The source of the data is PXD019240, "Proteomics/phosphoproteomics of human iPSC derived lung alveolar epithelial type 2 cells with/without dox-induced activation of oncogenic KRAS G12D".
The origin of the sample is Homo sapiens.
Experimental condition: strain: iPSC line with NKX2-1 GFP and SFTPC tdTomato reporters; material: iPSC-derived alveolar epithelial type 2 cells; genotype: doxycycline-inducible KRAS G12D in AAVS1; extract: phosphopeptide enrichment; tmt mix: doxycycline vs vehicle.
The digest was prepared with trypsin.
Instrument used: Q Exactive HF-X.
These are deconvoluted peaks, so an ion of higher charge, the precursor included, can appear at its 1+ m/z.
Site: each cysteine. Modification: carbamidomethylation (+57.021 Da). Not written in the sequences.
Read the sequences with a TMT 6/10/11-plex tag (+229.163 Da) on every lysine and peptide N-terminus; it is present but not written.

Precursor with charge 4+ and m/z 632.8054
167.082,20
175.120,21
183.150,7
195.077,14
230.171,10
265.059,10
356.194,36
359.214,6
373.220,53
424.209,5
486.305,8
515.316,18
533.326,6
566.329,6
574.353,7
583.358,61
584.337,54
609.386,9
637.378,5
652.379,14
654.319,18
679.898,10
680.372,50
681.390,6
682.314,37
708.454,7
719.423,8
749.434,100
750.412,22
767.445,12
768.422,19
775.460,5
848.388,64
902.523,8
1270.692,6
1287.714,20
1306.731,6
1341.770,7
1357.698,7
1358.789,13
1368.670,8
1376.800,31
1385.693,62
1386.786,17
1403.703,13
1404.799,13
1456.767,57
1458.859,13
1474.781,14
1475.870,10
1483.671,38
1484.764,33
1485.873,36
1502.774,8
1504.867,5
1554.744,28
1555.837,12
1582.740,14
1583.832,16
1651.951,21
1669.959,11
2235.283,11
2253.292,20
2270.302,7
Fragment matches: 175.120 [y(1) +R] | 373.220 [y(3) +PT] | 486.305 [y(4) +L] | 583.358 [y(5) +P] | 424.209 [y(7)^2+ +PS(+79.97)] | 359.214 [b(1) +E] | 515.316 [b(2) +R] | 682.314 [b(3) +S(+79.97)] | 1483.671 [b(10)] | 1582.740 [b(11) +V] | 356.194 [y(3)-NH3] | 566.329 [y(5)-NH3] | 652.379 [y(6)-H3PO4] | 749.434 [y(7)-H3PO4] | 584.337 [b(3)-H3PO4] | 681.390 [b(4)-H3PO4] | 848.388 [b(5)-H3PO4] | 1385.693 [b(10)-H3PO4] | 1484.764 [b(11)-H3PO4] | 1583.832 [b(12)-H3PO4] | 654.319 [a(3)] | 1554.744 [a(11)] | 265.059 [S(+79.97)P internal] | 637.378 [PLRGNV internal] | 230.171 [intact tag]
Peptide call: ERS(+79.97)PS(+79.97)PLRGNVVPS(+79.97)PLPTR [90%]
Elemental formula: C97[13C]4H174N30[15N]O38P3 | Intensity explained: 56% | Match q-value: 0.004 | Source protein: Calcium-regulated heat-stable protein 1 (CARHSP1, Q9Y2V2) | Protein positions: 28-46 | Organism: Homo sapiens